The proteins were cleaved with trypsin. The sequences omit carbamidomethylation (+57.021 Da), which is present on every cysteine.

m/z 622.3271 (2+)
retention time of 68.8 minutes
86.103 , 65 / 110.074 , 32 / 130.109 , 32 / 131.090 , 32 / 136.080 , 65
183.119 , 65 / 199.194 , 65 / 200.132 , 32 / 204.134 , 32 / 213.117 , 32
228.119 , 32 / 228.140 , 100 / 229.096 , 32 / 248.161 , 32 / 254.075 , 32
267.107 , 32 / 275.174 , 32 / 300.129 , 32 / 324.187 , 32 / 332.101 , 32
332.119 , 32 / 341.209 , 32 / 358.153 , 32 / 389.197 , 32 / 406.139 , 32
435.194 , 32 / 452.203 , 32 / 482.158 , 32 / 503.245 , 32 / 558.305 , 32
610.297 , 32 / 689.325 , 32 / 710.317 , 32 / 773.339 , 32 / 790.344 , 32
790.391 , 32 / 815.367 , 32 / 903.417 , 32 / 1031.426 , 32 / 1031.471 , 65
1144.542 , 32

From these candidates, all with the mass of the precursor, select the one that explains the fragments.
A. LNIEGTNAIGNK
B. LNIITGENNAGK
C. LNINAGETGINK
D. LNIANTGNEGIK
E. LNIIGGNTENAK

B fits best. Compare the matched b and y ions: 3 for A, 8 for B, 3 for C, 3 for D and 4 for E.

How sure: 0.99
Fragment ions: 204.134 (y(2)), 275.174 (y(3)), 503.245 (y(5)), 689.325 (y(7)), 790.391 (y(8)), 903.417 (y(9)), 228.140 (b(2)), 341.209 (b(3)), 773.339 (y(8)-NH3), 324.187 (b(3)-NH3), 200.132 (a(2)), 300.129 (int. NNA)